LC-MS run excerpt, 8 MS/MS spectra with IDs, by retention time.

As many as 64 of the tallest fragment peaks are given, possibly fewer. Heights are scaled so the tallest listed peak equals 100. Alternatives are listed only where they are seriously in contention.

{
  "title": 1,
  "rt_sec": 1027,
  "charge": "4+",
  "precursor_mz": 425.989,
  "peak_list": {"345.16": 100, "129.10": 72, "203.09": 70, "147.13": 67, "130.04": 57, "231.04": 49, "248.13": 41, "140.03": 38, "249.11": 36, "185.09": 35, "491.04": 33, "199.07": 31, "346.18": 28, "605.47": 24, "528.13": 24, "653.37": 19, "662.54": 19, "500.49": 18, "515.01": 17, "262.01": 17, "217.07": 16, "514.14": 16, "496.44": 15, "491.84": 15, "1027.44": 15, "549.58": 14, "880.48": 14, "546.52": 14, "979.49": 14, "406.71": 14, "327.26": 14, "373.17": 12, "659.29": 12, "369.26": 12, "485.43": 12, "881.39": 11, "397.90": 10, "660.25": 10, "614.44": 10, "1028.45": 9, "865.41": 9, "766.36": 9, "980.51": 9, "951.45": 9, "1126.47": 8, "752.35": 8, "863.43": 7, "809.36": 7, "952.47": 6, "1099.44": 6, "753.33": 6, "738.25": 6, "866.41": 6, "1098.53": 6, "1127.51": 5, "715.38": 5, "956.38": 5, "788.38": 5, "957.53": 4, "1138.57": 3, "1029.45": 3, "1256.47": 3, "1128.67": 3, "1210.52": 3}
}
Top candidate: TEFNLRKPEAAVPTK, 99%
Formula: C76H125N21O23
Bonds covered: 8 of 14
Measured neutral mass: 1699.927 Da
Stretches of unproven order: T1-E2, L5-K7, E9-V12
What each peak is: 129.10 [y1-H2O] | 147.13 [y1] | 203.09 [a2] | 231.04 [b2] | 248.13 [y2] | 327.26 [y3-H2O] | 345.16 [y3] | 397.90 [y8-H2O²⁺ or y11-H2O³⁺] | 406.71 [y8²⁺] | 491.04 [y13³⁺] | 605.47 [y11²⁺] | 653.37 [y12-H2O²⁺] | 662.54 [y12²⁺] | 715.38 [y7] | 1098.53 [b9-NH3]

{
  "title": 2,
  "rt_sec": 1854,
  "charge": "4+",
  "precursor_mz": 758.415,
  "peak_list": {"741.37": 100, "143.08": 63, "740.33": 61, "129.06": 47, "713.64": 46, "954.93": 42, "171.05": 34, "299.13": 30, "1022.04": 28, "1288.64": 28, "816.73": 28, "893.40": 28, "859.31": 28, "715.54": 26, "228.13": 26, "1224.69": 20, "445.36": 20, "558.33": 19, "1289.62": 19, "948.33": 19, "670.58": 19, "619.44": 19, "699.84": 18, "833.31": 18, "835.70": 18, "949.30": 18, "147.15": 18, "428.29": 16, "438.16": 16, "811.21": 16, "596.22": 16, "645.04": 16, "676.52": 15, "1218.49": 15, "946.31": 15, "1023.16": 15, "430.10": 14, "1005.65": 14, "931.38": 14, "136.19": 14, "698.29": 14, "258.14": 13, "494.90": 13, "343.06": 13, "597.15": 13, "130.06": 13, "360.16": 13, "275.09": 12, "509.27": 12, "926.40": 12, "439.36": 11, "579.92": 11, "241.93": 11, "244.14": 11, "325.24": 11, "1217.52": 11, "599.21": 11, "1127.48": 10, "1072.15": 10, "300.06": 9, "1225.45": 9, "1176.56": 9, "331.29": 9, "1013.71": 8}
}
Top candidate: AVATIKPAHVLQEKEEQHQIAISAYQK, 99%
Formula: C135H220N38O41
Bonds covered: 14 of 26
Measured neutral mass: 3029.631 Da
Stretches of unproven order: A1-V2, I5-K6, P7-H9, L11-Q17, I20-I22
What each peak is: 129.06 [y1-H2O] | 136.19 [imm(Y)] | 143.08 [a2] | 147.15 [y1] | 171.05 [b2] | 241.93 [b3] | 258.14 [y2-NH3] | 275.09 [y2] | 299.13 [y5²⁺] | 325.24 [b4-H2O] | 343.06 [b4] | 438.16 [y3] | 445.36 [b9²⁺] | 494.90 [b10²⁺] | 509.27 [y4] | 579.92 [y10²⁺] | 596.22 [y5] | 713.64 [b19³⁺] | 816.73 [y21³⁺] | 859.31 [y22³⁺ or b24-H2O³⁺] | 893.40 [y8] | 1005.65 [b18²⁺] | 1022.04 [y17²⁺] | 1218.49 [b22²⁺]

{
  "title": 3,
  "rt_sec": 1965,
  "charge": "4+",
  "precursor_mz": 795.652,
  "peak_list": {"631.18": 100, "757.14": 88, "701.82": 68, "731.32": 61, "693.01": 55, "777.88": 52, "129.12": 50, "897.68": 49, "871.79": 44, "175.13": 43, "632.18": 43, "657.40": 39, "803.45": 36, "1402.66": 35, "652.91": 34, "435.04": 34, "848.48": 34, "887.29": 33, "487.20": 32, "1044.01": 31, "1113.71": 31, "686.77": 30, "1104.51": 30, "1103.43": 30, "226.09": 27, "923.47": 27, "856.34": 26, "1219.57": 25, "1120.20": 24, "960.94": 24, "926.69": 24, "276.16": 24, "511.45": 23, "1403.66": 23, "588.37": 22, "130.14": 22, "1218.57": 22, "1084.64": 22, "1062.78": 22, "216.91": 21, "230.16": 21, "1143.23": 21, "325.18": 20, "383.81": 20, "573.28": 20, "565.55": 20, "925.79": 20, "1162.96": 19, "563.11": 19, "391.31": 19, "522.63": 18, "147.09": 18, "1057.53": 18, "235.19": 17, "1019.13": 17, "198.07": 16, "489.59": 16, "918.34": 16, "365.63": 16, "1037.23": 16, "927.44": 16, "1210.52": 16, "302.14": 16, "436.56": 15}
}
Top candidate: RYDPVPQVTSNQYTQPSPVVVNHSTHTK, 99%
Formula: C139H215N41O45
Bonds covered: 11 of 27
Measured neutral mass: 3178.579 Da
Stretches of unproven order: R1-D3, P4-V5, P6-Q7, V8-T9, N11-Q12, Y13-Q15, P16-S17, P18-V20, V21-H23, S24-T27
What each peak is: 129.12 [a1 or y1-H2O] | 147.09 [y1] | 302.14 [b2-H2O] | 435.04 [b3] | 573.28 [y5] | 631.18 [b5] | 632.18 [b5+i] | 701.82 [y13²⁺] | 856.34 [b7] | 897.68 [y16²⁺] | 923.47 [y8] | 927.44 [a8] | 1019.13 [y18²⁺] | 1062.78 [y19²⁺] | 1103.43 [y10-H2O] | 1120.20 [b20-H2O²⁺] | 1162.96 [y21²⁺] | 1218.57 [y11] | 1402.66 [y13] | 1403.66 [y13+i]

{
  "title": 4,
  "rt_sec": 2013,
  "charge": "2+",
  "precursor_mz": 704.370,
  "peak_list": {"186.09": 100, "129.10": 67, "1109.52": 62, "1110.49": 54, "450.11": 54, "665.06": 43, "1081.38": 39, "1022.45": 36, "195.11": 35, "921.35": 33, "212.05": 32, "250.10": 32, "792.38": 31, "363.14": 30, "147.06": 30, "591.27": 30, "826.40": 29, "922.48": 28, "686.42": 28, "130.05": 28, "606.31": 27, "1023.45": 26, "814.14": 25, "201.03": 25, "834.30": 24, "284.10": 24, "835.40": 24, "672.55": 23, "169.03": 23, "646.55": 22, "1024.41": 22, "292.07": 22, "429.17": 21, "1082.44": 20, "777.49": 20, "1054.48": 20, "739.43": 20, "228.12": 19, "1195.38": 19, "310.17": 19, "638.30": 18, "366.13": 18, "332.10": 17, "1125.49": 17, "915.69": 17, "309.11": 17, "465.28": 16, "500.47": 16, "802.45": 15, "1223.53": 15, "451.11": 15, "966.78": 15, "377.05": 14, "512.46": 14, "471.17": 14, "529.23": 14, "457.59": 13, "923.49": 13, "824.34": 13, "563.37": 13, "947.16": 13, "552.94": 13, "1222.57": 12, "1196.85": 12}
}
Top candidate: ANISTSGTLLSESK, 99%
Formula: C58H102N16O24
Bonds covered: 10 of 13
Taxon: Xenopus laevis
Measured neutral mass: 1406.725 Da
Stretches of unproven order: A1-N2, T8-L9, E12-S13
What each peak is: 129.10 [y1-H2O] | 147.06 [y1] | 169.03 [b2-NH3] | 186.09 [b2] | 363.14 [y3] | 450.11 [y4] | 451.11 [y4+i] | 563.37 [y5] | 777.49 [y7] | 834.30 [y8] | 921.35 [y9] | 1022.45 [y10] | 1023.45 [y10+i] | 1109.52 [y11] | 1110.49 [y11+i] | 1222.57 [y12]

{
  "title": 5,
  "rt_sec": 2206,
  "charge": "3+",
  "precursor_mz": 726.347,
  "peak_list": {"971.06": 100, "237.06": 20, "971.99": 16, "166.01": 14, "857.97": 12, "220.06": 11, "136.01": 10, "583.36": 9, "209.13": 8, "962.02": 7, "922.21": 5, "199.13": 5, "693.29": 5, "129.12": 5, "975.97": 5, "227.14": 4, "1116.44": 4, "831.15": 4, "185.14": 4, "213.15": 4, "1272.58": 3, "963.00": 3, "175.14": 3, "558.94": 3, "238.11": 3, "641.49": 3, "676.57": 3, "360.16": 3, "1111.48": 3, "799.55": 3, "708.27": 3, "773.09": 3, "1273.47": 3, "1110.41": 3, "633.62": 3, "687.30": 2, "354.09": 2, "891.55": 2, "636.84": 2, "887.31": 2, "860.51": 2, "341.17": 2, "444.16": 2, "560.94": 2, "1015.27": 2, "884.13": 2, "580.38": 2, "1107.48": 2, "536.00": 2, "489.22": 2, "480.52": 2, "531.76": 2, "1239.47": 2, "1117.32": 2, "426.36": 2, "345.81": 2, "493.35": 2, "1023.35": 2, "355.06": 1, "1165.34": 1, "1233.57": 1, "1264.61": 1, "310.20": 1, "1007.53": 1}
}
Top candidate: VHPETGYIDYDRLEENAR, 90%
Formula: C94H141N27O33
Bonds covered: 6 of 17
Taxon: Xenopus laevis
Measured neutral mass: 2176.019 Da
Stretches of unproven order: V1-H2, P3-E4, T5-D9, Y10-D11, R12-E15, N16-A17
What each peak is: 136.01 [imm(Y)] | 175.14 [y1] | 209.13 [a2] | 220.06 [b2-NH3] | 237.06 [b2] | 360.16 [y3] | 583.36 [y9²⁺] | 636.84 [b11-H2O²⁺] | 857.97 [y14²⁺] | 887.31 [y7] | 971.06 [y16²⁺] | 1272.58 [b11-H2O] | 1273.47 [b11-H2O+i]

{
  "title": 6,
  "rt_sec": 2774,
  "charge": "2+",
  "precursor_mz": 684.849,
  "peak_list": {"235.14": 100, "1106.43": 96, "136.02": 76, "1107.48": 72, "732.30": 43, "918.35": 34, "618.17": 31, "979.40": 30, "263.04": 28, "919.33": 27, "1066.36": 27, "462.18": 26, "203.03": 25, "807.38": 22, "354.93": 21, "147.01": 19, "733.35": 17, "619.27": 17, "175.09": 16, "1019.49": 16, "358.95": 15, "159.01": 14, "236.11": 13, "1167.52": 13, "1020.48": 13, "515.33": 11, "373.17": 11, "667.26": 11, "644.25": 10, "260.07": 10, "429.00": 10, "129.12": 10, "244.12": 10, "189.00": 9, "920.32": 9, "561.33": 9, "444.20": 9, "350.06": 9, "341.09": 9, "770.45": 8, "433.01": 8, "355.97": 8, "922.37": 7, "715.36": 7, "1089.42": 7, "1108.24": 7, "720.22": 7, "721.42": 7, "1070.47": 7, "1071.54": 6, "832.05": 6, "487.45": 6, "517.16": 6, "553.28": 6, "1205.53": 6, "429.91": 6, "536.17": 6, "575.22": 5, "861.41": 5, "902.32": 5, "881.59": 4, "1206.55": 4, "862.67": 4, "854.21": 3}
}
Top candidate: YVSTWNGVSISR, 99%
Formula: C61H93N17O19
Bonds covered: 9 of 11
Taxon: Xenopus laevis
Measured neutral mass: 1367.683 Da
Stretches of unproven order: S9-S11
What each peak is: 159.01 [imm(W)] | 175.09 [y1] | 235.14 [a2] | 244.12 [y2-H2O] | 263.04 [b2] | 350.06 [b3] | 433.01 [b4-H2O] | 444.20 [y4-H2O] | 462.18 [y4] | 561.33 [y5] | 618.17 [y6] | 715.36 [y7-NH3] | 732.30 [y7] | 733.35 [y7+i] | 918.35 [y8] | 1019.49 [y9] | 1020.48 [y9+i] | 1106.43 [y10] | 1205.53 [y11] | 1206.55 [y11+i]

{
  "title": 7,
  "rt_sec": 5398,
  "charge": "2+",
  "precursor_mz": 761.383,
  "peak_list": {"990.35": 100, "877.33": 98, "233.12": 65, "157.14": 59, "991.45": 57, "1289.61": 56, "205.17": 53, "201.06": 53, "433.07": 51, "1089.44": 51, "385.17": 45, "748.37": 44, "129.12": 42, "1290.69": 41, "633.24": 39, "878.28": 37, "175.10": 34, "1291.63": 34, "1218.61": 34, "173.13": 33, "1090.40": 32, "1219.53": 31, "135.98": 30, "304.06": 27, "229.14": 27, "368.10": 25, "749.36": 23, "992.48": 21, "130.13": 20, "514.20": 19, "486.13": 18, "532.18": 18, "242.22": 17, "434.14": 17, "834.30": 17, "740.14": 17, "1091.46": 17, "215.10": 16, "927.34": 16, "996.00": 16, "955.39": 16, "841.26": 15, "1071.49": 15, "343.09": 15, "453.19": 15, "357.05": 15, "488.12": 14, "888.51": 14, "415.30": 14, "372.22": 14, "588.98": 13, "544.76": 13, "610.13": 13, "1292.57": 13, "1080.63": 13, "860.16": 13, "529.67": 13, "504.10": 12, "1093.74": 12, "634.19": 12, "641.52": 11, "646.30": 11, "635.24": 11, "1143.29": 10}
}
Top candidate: TMAEVLEDFTPIR, 99%
Formula: C67H108N16O22S
Bonds covered: 10 of 12
Taxon: Xenopus laevis
Measured neutral mass: 1520.751 Da
Stretches of unproven order: T1-M2, P11-I12
What each peak is: 175.10 [y1] | 205.17 [a2] | 215.10 [b2-H2O] | 233.12 [b2] | 304.06 [b3] | 368.10 [y3-NH3] | 385.17 [y3] | 433.07 [b4] | 434.14 [b4+i] | 486.13 [y4] | 504.10 [a5] | 514.20 [b5-H2O] | 532.18 [b5] | 633.24 [y5] | 634.19 [y5+i] | 748.37 [y6] | 749.36 [y6+i] | 877.33 [y7] | 878.28 [y7+i] | 990.35 [y8] | 991.45 [y8+i] | 1071.49 [y9-H2O] | 1089.44 [y9] | 1090.40 [y9+i] | 1218.61 [y10] | 1219.53 [y10+i] | 1289.61 [y11] | 1290.69 [y11+i]

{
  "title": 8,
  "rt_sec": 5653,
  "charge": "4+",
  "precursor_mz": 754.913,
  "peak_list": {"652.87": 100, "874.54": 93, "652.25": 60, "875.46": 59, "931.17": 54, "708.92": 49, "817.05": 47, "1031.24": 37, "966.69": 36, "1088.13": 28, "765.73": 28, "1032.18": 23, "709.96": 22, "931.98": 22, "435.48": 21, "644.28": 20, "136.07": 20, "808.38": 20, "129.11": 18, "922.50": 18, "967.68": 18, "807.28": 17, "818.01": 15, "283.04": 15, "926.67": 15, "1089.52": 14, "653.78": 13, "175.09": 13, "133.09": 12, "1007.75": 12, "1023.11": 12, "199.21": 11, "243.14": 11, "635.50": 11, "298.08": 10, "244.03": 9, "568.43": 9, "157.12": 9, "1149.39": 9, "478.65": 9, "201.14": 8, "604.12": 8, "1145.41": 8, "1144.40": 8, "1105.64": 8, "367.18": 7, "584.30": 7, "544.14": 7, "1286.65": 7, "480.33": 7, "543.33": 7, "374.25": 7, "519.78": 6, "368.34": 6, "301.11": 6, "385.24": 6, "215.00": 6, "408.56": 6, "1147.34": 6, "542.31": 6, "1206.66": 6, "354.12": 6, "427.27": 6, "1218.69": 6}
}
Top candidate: EGNASGITLLEALDCIIPPQRPTNKPLR, 99%
Formula: C131H222N38O41S
Bonds covered: 14 of 27
Measured neutral mass: 3015.623 Da
Stretches of unproven order: E1-N3, A4-T8, P19-P22, T23-K25, P26-L27
What each peak is: 157.12 [y1-H2O] | 175.09 [y1] | 283.04 [b3-H2O] | 301.11 [b3] | 354.12 [b4-H2O] | 367.18 [y3-H2O] | 385.24 [y3] | 543.33 [b11²⁺] | 604.12 [y10²⁺] | 635.50 [b13²⁺] | 652.87 [y11²⁺] | 708.92 [y12²⁺] | 765.73 [y13²⁺] | 817.05 [y14²⁺] | 874.54 [y15²⁺] | 931.17 [y16²⁺] | 966.69 [y17²⁺] | 1031.24 [y18²⁺] | 1144.40 [y20²⁺] | 1145.41 [b22²⁺] | 1206.66 [y10] | 1286.65 [y11-NH3]

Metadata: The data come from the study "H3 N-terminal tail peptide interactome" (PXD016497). The analysed material came from Xenopus laevis. The study asks why the histone variant H3.3, and in particular its serine 31, is required for Xenopus gastrulation. Biotinylated H3.3 N-terminal tail peptides (wild type, S31A, phospho-mimic S31D) were used as baits in pull-downs from interphase or mitotic Xenopus egg extracts to identify proteins attracted or repelled by the S31 change. Recorded for this sample: material: egg extract; extract: biotinylated H3.3 N-terminal tail peptide pull-down, streptavidin beads. The protein sample was treated with trypsin for digestion. The mass spectrometer used was Orbitrap Fusion, with HCD as the fragmentation method. Fragment masses are of low resolution, good to about 0.5 m/z.